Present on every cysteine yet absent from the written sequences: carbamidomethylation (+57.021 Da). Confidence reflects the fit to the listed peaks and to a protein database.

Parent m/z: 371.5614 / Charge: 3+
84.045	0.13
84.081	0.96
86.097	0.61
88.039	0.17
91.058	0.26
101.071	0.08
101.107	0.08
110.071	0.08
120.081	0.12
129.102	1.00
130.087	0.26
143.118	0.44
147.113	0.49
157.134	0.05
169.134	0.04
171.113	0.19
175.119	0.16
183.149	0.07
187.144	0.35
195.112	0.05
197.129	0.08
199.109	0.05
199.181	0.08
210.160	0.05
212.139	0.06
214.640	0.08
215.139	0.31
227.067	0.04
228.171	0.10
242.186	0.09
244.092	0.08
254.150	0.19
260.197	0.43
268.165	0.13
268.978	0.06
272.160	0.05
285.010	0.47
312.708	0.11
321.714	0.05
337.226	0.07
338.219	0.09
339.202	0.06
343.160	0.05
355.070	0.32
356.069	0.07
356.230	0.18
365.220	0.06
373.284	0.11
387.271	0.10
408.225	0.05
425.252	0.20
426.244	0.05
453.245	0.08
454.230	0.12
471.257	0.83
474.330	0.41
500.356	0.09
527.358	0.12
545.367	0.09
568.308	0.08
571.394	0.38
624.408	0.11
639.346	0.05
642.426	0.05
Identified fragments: y1 +K (147.113) | y2 +L (260.197) | y3 +L (373.284) | y3^2 (187.144) | y4 +T (474.330) | y5 +A (545.367) | y6 +P (642.426) | y6^2 (321.714) | b2 +KV (228.171) | b3 +Q (356.230) | b4 +D (471.257) | b5 +P (568.308) | b6 +A (639.346) | y1-H2O (129.102) | y1-NH3 (130.087) | y2-H2O (242.186) | y5-H2O (527.358) | y6-H2O (624.408) | y6-H2O^2 (312.708) | b2-H2O (210.160) | b3-H2O (338.219) | b3-NH3 (339.202) | b4-H2O (453.245) | b4-NH3 (454.230) | a1 (101.107) | internal TL-H2O (197.129) | internal TL (215.139) | internal QD (244.092) | internal VQD (343.160) | imm(Q-NH3) (84.045) | imm(K-NH3) (84.081) | imm(L/I) (86.097) | imm(D) (88.039) | imm(Q) (101.071)
Proposed peptide: KVQDPATLLK, 99%
PTMs: none; Calculated mass: 1111.6601 Da; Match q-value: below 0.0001; Residues whose order the peaks leave open: K1-V2

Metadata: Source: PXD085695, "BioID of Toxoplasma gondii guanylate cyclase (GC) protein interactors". The sample analysed here came from Toxoplasma gondii RH. Conditions of this sample: strain: RH; material: tachyzoites (purified from human foreskin fibroblasts); treatment: biotin 160 µM; time: 18 h; medium: D10 medium on human foreskin fibroblasts; extract: streptavidin pull-down of biotinylated proteins, on-bead trypsin digest. Digestion protease: trypsin. The instrument in this experiment was Q Exactive.